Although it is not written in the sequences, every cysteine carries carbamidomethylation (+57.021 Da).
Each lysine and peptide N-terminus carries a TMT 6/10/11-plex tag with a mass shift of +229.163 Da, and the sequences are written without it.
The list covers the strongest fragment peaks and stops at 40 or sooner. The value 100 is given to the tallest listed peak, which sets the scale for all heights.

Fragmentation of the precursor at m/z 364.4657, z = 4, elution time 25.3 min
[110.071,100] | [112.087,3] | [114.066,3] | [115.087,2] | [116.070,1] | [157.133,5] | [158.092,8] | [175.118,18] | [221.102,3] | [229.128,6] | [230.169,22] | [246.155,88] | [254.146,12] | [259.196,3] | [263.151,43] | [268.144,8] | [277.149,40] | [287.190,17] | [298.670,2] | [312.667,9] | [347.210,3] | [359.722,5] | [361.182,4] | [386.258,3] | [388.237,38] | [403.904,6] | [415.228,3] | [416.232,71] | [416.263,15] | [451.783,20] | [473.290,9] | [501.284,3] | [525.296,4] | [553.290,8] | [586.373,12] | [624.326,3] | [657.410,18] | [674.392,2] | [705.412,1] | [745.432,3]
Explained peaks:
175.118 y1 +R
246.155 y2 +A
361.182 y3 +D
359.722 y4 2+ +K
416.263 y5 2+ +I
451.783 y6 2+ +A
347.210 y7 3+ +H
287.190 b1 +G
416.232 b2 +E
553.290 b3 +H
277.149 b3 2+
624.326 b4 +A
312.667 b4 2+
403.904 b7 3+ +IKD
158.092 y1-NH3
229.128 y2-NH3
268.144 b3-H2O 2+
259.196 a1
388.237 a2
525.296 a3
473.290 internal-KD
586.373 internal-IKD
657.410 internal-AIKD
110.071 imm(H)
112.087 imm(R-NH3)
230.169 whole tag
Suggested sequence: GEHAIKDAR, low, 50%; alternatively GEHALKDAR, low, 50%
Observed mass: 1453.834 Da

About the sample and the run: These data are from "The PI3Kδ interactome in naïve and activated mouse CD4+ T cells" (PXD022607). organism=Mus musculus. Sample details: material: CD4+ T cell blasts; extract: streptavidin affinity purification; mixed: p110δ-AviTag vs control pull-down, unstimulated vs TCR-stimulated. The protein sample was treated with trypsin for digestion. Precursors were fragmented using HCD; instrument: Q Exactive Plus.